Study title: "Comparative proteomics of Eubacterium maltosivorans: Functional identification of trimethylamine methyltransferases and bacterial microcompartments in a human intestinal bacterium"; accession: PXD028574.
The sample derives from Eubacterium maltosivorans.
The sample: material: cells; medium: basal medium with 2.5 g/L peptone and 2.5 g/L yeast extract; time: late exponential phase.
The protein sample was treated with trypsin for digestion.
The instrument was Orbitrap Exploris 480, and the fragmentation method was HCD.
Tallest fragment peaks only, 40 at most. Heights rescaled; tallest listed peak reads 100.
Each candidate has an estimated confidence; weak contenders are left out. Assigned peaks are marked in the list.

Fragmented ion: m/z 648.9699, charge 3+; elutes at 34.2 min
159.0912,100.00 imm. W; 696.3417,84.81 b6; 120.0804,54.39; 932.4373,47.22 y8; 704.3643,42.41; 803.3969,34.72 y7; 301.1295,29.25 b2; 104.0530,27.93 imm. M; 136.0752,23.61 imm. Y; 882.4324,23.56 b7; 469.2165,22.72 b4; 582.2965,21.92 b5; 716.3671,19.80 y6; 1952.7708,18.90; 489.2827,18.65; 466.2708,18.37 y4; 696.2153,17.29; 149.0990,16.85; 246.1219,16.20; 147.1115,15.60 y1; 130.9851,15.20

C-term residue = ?
Lysine, K.

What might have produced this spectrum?
HYPAINWMESYSGYVK
Estimated confidence: very strong, 99%

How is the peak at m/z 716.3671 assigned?
m/z 716.3671 = y6; the last 6 residues (YSGYVK), charge 1+.